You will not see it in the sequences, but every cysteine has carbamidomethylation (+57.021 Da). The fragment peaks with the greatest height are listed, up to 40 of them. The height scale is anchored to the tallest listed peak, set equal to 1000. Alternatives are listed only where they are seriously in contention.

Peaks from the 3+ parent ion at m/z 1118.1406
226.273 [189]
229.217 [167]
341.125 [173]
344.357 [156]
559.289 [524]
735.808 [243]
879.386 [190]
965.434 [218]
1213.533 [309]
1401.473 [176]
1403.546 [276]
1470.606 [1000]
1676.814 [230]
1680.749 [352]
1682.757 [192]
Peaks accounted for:
y12++: 735.808
y10: 1213.533
b11: 1403.546
y12: 1470.606
y14: 1680.749
Likeliest peptide: EQMPNHYDLDCPTAPIPCTFSTFGCHEK - tentative, 60%

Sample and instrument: The sample was sourced from Homo sapiens. Experimental condition: material: retinal pigment epithelium, organelle-enriched fraction; clinical group: early AMD (Minnesota Grading System stage 2). Proteolysis: trypsin. Data acquired on Orbitrap Fusion Lumos.